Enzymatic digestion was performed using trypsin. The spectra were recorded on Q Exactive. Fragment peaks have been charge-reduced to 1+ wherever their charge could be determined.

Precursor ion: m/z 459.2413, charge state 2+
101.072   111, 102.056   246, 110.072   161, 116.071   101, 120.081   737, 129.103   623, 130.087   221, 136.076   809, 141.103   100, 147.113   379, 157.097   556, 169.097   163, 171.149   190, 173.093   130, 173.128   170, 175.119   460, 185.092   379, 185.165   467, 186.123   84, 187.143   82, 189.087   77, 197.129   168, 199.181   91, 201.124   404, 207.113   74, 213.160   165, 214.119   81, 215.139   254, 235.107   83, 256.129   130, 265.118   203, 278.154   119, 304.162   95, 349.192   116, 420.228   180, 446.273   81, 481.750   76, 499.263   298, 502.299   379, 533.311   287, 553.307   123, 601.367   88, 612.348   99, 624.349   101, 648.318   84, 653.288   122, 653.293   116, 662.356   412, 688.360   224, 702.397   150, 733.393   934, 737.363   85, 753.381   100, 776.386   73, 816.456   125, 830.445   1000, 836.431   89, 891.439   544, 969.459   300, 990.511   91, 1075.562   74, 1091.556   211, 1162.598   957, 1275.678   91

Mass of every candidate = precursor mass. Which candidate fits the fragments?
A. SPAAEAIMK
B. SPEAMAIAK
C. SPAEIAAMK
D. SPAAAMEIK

C fits best. Looking at matched b and y ions, we get 7 for A, 5 for B, 10 for C and 6 for D.

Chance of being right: 99%
Assignments: y1 147.11, y2 278.15, y3 349.19, y4 420.23, y5 533.31, y6 662.36, y7 733.39, y8 830.45, b2 185.09, b3 256.13, y1-H2O 129.10, y1-NH3 130.09, a2 157.10, E immonium 102.06